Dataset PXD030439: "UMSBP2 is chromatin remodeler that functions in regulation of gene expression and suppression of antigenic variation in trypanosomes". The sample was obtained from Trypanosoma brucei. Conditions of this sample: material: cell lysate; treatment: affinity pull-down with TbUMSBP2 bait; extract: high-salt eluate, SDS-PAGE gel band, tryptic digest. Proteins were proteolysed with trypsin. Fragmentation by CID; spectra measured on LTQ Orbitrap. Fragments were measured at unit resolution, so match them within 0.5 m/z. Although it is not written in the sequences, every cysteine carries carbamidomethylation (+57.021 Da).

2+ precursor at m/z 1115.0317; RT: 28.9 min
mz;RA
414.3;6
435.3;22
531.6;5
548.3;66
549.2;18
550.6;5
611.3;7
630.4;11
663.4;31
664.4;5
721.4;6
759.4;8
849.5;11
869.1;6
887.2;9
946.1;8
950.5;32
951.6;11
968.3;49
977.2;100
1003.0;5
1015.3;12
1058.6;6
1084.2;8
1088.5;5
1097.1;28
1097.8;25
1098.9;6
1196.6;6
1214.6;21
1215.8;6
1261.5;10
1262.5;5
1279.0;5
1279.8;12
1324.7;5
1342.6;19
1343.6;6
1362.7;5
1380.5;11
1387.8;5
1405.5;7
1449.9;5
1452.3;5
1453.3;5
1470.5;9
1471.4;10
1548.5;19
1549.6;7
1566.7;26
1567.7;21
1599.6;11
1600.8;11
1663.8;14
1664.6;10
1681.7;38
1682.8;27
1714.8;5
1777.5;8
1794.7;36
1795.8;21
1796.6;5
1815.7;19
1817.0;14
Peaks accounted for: 435.3 = y3 | 548.3 = y4 | 663.4 = y5 | 849.5 = y7 | 950.5 = y8 | 1214.6 = y10 | 1342.6 = y11 | 1470.5 = y12 | 1599.6 = y13 | 1714.8 = y14 | 1815.7 = y15 | 977.2 = y16^2 | 1058.6 = y17^2 | 414.3 = b3 | 630.4 = b5 | 759.4 = b6 | 887.2 = b7 | 1015.3 = b8 | 1380.5 = b11 | 1566.7 = b13 | 1681.7 = b14 | 1794.7 = b15 | 1196.6 = y10-H2O | 1324.7 = y11-H2O | 1261.5 = b10-H2O | 1362.7 = b11-H2O | 1548.5 = b13-H2O | 1663.8 = b14-H2O | 1088.5 = a9 | 549.2 = y4 M+1 | 664.4 = y5 M+1 | 951.6 = y8 M+1 | 1215.8 = y10 M+1 | 1343.6 = y11 M+1 | 1471.4 = y12 M+1 | 1567.7 = b13 M+1 | 1600.8 = y13 M+1 | 1664.6 = b14-H2O M+1 | 1682.8 = b14 M+1 | 1795.8 = b15 M+1
Proposed sequence: LYHTDEQQTYTSVDLPYR, firm
PTMs: none; Chemical formula: C99H145N25O34; Calculated mass: 2228.0386 Da; Error: +4.6 ppm; Cleavages seen: 13 of 17; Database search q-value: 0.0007; Source protein: Acid phosphatase, putative (Tb10.6k15.3720, Q38AR1); Protein positions: 271-288; Species: Trypanosoma brucei; Order not shown by the fragments: T9-Y10, S12-V13, P16-R18